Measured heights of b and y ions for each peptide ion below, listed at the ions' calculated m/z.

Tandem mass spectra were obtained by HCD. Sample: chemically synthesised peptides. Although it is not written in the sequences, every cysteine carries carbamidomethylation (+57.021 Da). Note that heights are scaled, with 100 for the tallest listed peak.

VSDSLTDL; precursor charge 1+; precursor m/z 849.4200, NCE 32
peak_mz 187.11, h 41, id b2+
peak_mz 247.13, h 33, id y2+
peak_mz 302.13, h 48, id b3+
peak_mz 348.18, h 31, id y3+
peak_mz 389.17, h 100, id b4+
peak_mz 461.26, h 13, id y4+
peak_mz 502.25, h 38, id b5+
peak_mz 718.33, h 15, id b7+

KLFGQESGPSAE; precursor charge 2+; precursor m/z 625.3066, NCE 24
peak_mz 148.06, h 83, id y1+
peak_mz 219.10, h 100, id y2+
peak_mz 242.19, h 25, id b2+
peak_mz 306.13, h 6, id y3+
peak_mz 389.25, h 29, id b3+
peak_mz 403.18, h 52, id y4+
peak_mz 424.22, h 4, id b8++
peak_mz 446.28, h 7, id b4+
peak_mz 460.20, h 37, id y5+
peak_mz 472.75, h 12, id b9++
peak_mz 516.26, h 35, id b10++
peak_mz 547.24, h 29, id y6+
peak_mz 551.78, h 50, id b11++
peak_mz 574.33, h 34, id b5+
peak_mz 676.28, h 22, id y7+
peak_mz 703.38, h 40, id b6+
peak_mz 790.41, h 35, id b7+
peak_mz 804.34, h 3, id y8+
peak_mz 847.43, h 72, id b8+
peak_mz 861.36, h 19, id y9+
peak_mz 944.48, h 3, id b9+
peak_mz 1008.43, h 21, id y10+
peak_mz 1031.52, h 86, id b10+
peak_mz 1102.55, h 54, id b11+

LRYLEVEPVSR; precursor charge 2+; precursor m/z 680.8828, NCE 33
peak_mz 175.12, h 47, id y1+
peak_mz 262.15, h 5, id y2+
peak_mz 270.19, h 22, id b2+
peak_mz 433.26, h 7, id b3+
peak_mz 458.27, h 87, id y4+
peak_mz 500.78, h 5, id b8++
peak_mz 587.31, h 15, id y5+
peak_mz 624.34, h 21, id y10++
peak_mz 675.38, h 33, id b5+
peak_mz 686.38, h 49, id y6+
peak_mz 774.45, h 19, id b6+
peak_mz 815.43, h 40, id y7+
peak_mz 903.49, h 100, id b7+
peak_mz 928.51, h 31, id y8+
peak_mz 1091.57, h 65, id y9+
peak_mz 1099.61, h 12, id b9+
peak_mz 1186.65, h 9, id b10+

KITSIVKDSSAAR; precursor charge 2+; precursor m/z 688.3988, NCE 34
peak_mz 175.12, h 15, id y1+
peak_mz 242.19, h 11, id b2+
peak_mz 246.16, h 1, id y2+
peak_mz 317.19, h 2, id y3+
peak_mz 343.23, h 11, id b3+
peak_mz 367.69, h 3, id y7++
peak_mz 404.23, h 4, id y4+
peak_mz 417.23, h 6, id y8++
peak_mz 430.27, h 5, id b4+
peak_mz 473.77, h 6, id y9++
peak_mz 491.26, h 48, id y5+
peak_mz 517.29, h 11, id y10++
peak_mz 543.35, h 14, id b5+
peak_mz 567.81, h 85, id y11++
peak_mz 606.28, h 43, id y6+
peak_mz 624.35, h 30, id y12++
peak_mz 642.42, h 9, id b6+
peak_mz 734.38, h 71, id y7+
peak_mz 770.51, h 2, id b7+
peak_mz 833.45, h 100, id y8+
peak_mz 885.54, h 6, id b8+
peak_mz 946.53, h 26, id y9+
peak_mz 1033.56, h 44, id y10+
peak_mz 1134.61, h 95, id y11+
peak_mz 1201.68, h 2, id b12+
peak_mz 1247.70, h 16, id y12+

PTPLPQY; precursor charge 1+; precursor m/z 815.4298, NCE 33
peak_mz 199.11, h 11, id b2+
peak_mz 296.16, h 7, id b3+
peak_mz 310.14, h 7, id y2+
peak_mz 407.19, h 100, id y3+
peak_mz 409.24, h 10, id b4+
peak_mz 520.28, h 7, id y4+
peak_mz 617.33, h 11, id y5+
peak_mz 718.38, h 3, id y6+